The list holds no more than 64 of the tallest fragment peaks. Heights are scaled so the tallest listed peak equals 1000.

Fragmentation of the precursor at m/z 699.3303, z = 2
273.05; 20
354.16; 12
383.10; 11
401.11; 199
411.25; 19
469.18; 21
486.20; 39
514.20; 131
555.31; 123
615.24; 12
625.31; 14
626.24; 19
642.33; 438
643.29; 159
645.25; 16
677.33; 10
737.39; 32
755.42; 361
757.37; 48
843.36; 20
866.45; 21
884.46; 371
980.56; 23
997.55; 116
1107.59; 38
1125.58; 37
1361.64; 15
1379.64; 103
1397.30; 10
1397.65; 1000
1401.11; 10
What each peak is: 411.25 (y3 +HVR), 555.31 (y5 +GS), 642.33 (y6 +S), 755.42 (y7 +I), 884.46 (y8 +E), 997.55 (y9 +L), 273.05 (b2 +C(pyrocam)E), 401.11 (b3 +Q), 514.20 (b4 +L), 843.36 (b7 +EIS), 625.31 (y6-NH3), 866.45 (y8-H2O), 1107.59 (y10-H2O), 383.10 (b3-H2O), 1397.65 (parent)
Candidate: C(pyrocam)EQLEISGSHVR (0.75) / anything else (0.25)
Precursor neutral mass: 1396.646 Da

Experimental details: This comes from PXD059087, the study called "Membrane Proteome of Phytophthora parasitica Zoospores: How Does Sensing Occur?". Sample source (organism): Phytophthora nicotianae. The study asks which membrane proteins of Phytophthora parasitica zoospores could mediate environmental sensing, and whether they are polarized between flagella and cell body. Flagella and cell bodies were separated by vortexing, enriched for membrane proteins, gel-fractionated into bands and analysed by label-free LC-MS/MS in four biological replicates per fraction. The sample: material: zoospore flagella membrane fraction; time: zoospore stage; medium: V8 liquid medium, then 2% water agar for 7 days, zoospores released in water; extract: membrane-enriched (Mem-PER), SDS-PAGE gel band in-gel tryptic digest. The digest was prepared with trypsin. Measurements were performed with timsTOF Pro as the instrument.